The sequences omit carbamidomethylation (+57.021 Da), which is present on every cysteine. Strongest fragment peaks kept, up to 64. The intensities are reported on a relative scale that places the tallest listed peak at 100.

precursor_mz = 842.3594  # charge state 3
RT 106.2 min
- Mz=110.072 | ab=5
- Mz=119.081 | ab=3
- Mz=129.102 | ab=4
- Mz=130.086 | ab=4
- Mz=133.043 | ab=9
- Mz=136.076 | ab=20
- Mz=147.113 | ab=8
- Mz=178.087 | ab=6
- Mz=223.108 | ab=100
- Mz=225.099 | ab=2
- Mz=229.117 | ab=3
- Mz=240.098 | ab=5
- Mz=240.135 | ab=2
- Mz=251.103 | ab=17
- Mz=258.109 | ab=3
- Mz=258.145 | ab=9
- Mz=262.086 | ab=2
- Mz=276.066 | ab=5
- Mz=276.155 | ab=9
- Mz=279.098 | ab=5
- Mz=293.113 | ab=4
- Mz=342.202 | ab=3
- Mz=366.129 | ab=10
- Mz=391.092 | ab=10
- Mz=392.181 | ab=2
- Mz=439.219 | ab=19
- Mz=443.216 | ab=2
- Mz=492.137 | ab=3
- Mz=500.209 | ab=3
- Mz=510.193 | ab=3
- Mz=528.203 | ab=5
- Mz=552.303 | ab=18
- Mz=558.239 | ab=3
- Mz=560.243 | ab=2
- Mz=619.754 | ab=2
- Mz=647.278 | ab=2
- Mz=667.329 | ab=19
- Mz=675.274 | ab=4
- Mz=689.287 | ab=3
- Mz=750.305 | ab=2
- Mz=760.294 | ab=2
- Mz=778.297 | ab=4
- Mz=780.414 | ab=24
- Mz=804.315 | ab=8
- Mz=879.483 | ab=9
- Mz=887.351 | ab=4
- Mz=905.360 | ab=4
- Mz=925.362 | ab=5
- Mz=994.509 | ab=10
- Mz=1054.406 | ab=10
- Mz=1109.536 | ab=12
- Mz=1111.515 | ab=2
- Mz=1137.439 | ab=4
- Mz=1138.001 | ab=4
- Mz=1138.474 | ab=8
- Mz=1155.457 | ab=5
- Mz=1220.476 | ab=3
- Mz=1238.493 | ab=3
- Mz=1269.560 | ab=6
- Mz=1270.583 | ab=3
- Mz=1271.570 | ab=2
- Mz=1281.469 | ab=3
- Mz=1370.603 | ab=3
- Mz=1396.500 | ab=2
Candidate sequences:
#1 SYDATSH[Oxidation]FETTCDDVLDLYEK [0.70]
Observed mass: 2524.056 Da
Peak assignments:
mz,ion
110.07,imm. H
129.10,y1-H2O
130.09,y1-NH3
133.04,imm. C(cam)
136.08,imm. Y
147.11,y1
223.11,a2
229.12,int(LD)
251.10,b2
258.15,y2-H2O
262.09,int(TC)
276.07,int(CD)
276.16,y2
279.10,int(YD)
293.11,int(YE)
342.20,int(LDL)
366.13,b3
391.09,int(CDD)
392.18,int(DLY)
439.22,y3
443.22,int(DDVL)
492.14,int(TCDD)
552.30,y4
619.75,b11-H2O^2
667.33,y5
750.31,a7
760.29,b7-H2O
778.30,b7
780.41,y6
879.48,y7
925.36,b8
994.51,y8
1054.41,b9
1109.54,y9
1137.44,b10-H2O
1155.46,b10
1238.49,b11-H2O
1269.56,y10
1370.60,y11

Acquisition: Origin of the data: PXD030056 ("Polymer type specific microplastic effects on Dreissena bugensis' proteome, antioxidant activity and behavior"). Sample source (organism): Dreissena rostriformis bugensis. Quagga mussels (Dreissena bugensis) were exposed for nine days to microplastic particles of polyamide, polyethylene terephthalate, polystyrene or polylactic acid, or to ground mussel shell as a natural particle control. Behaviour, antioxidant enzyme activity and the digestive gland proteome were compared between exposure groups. Digestive gland lysed in urea/thiourea/CHAPS buffer, sonicated, reduced, alkylated and trypsin-digested in solution; nano-LC on PepMap C18 (50 cm) with 170 min gradient; Q Exactive HF-X data-dependent acquisition, top 15. Conditions of this sample: material: digestive gland. Proteins were cut into peptides with trypsin. Mass spectrometer: Q Exactive HF-X.